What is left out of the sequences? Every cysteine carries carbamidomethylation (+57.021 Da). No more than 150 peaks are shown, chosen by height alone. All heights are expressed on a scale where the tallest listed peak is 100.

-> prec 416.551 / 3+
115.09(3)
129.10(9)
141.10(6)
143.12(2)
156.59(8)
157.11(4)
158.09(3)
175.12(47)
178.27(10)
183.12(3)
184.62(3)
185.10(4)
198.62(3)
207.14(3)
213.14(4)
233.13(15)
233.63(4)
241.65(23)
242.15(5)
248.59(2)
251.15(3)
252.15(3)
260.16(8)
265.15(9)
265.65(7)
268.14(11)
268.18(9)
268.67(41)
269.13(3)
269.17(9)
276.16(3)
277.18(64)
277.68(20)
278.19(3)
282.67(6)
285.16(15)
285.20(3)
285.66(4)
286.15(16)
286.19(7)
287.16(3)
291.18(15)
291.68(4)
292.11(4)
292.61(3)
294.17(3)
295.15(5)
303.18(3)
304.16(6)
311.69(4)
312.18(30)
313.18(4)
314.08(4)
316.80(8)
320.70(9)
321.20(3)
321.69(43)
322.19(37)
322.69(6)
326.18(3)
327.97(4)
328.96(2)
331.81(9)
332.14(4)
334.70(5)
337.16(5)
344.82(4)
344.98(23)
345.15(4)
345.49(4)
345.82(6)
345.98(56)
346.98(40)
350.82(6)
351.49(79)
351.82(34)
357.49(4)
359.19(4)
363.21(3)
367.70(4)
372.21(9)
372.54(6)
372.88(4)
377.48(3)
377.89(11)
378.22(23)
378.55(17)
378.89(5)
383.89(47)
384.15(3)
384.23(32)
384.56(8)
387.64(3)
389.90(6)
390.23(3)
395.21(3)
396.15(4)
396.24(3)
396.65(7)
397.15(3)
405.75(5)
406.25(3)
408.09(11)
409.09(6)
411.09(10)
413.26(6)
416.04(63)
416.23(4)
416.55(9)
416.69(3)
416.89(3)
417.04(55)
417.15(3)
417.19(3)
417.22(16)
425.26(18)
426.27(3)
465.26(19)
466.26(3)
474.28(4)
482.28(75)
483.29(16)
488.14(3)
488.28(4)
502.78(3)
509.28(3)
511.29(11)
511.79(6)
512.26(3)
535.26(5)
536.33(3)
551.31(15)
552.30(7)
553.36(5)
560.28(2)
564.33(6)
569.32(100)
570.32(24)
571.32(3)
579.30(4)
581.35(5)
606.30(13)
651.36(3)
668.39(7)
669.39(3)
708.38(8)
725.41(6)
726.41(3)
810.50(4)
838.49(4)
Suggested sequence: KRQS[Phospho]VSGLHR
Confidence: very strong
Also possible: none close
Modifications: phosphorylation on S4
Calculated mass: 1246.6296 Da
Intensity explained: 39%
Residues whose order the peaks leave open: none
Explained peaks: 569.32 = y5 | 482.28 = y4 | 383.89 = precursor-H3PO4+++ | 175.12 = y1 | 384.23 = precursor-H3PO4+++ M+1 | 312.18 = y2 | 570.32 = y5 M+1 | 241.65 = y4++ | 465.26 = y4-NH3 | 425.26 = y3 | 483.29 = y4 M+1 | 551.31 = y5-H2O | 285.16 = y5++ | 233.13 = y4-NH3++ | 291.18 = b5-H3PO4++ | 511.29 = y9-H3PO4++ | 268.18 = b2-NH3 | 416.55 = precursor+++ | 384.56 = precursor-H3PO4+++ M+2 | 156.59 = y2++ | 668.39 = y6 | 725.41 = b7-H3PO4 | 413.26 = b3 | 511.79 = y9-H3PO4++ M+1 | 581.35 = b5-H3PO4 | 334.70 = y6++ | 295.15 = y2-NH3 | 242.15 = y4++ M+1 | 213.14 = y3++ | 488.28 = b9-H3PO4++ | 838.49 = b8-H3PO4 | 285.66 = y5++ M+1 | 157.11 = y1-H2O | 313.18 = y2 M+1 | 233.63 = y4-NH3++ M+1 | 291.68 = b5-H3PO4++ M+1 | 571.32 = y5 M+2 | 326.18 = y6-NH3++ | 426.27 = y3 M+1 | 198.62 = b3-NH3++ | 276.16 = y5-H2O++ | 251.15 = internal LH | 396.24 = b3-NH3 | 158.09 = y1-NH3 | 395.21 = internal SGLH | 285.20 = b2 | 416.89 = precursor+++ M+1 | 363.21 = b7-H3PO4++ | 651.36 = y6-NH3 | 726.41 = b7-H3PO4 M+1 | 207.14 = b3++ | 669.39 = y6 M+1 | 466.26 = y4-NH3 M+1 | 294.17 = y2-H2O | 560.28 = y9++

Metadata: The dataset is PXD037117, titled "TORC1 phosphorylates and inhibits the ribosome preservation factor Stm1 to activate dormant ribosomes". Species listed for the study: Saccharomyces cerevisiae and Homo sapiens. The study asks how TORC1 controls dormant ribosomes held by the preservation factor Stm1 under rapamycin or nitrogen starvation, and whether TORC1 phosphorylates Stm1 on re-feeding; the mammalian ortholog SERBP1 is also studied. Recorded for this sample: extract: phosphopeptides (Fe(III)-IMAC enrichment). Spectra were acquired on Orbitrap Fusion Lumos.